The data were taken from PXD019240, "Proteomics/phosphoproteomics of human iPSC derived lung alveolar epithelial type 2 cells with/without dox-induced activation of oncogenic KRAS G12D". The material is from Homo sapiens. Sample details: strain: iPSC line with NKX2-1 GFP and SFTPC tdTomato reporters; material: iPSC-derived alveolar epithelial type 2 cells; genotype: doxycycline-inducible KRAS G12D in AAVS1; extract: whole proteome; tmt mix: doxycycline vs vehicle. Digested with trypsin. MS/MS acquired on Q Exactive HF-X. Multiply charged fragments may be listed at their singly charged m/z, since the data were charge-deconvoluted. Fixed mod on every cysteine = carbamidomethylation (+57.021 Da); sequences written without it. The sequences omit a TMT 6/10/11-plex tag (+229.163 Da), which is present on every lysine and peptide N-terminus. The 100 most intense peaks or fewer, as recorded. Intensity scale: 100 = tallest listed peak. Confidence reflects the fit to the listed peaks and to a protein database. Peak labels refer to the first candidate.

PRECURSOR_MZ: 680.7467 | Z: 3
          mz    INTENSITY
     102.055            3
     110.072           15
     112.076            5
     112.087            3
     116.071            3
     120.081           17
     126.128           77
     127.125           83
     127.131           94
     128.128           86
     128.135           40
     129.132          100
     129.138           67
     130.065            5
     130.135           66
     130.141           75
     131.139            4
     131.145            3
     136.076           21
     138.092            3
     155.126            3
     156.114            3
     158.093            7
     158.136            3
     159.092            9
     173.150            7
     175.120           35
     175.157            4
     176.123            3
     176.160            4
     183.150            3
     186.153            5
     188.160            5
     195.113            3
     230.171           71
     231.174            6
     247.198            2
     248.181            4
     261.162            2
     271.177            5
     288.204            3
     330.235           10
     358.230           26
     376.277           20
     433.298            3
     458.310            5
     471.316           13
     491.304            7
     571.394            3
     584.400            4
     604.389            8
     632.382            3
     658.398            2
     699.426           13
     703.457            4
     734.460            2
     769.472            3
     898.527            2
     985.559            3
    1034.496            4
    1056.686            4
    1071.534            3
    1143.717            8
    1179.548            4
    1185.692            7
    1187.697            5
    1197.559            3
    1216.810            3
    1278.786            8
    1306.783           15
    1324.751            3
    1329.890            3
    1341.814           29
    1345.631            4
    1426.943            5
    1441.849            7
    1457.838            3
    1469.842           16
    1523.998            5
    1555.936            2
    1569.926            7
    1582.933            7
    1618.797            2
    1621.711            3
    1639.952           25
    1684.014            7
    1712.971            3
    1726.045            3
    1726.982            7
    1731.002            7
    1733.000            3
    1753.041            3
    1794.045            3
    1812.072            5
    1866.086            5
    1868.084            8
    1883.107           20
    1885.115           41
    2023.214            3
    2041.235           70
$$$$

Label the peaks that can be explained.
175.120 y1
288.204 y2
458.310 y4
571.394 y5
734.460 y6
1341.814 y9
1569.926 y11
358.230 b1
471.316 b2
584.400 b3
699.426 b4
1056.686 b5
1143.717 b6
1306.783 b7
1469.842 b8
1582.933 b9
1639.952 b10
1753.041 b11
158.093 y1-17
271.177 y2-17
330.235 a1
1278.786 a7
1441.849 a8
112.087 immonium R-17
136.076 immonium Y
230.171 whole tag
126.128 reporter ion
127.125 reporter ion
127.131 reporter ion
128.128 reporter ion
128.135 reporter ion
129.132 reporter ion
129.138 reporter ion
130.135 reporter ion
130.141 reporter ion
131.139 reporter ion
131.145 reporter ion
176.123 y1 iso1
231.174 whole tag iso1

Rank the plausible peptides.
{"QILDKSYYLGLLR": "99%"}

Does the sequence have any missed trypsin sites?
The count is 1, after K5.

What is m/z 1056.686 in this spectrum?
Assignment for m/z 1056.686: b5, i.e. the first 5 residues (QILDK), charge 1+.

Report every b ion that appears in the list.
b1, b2, b3, b4, b5, b6, b7, b8, b9, b10 and b11.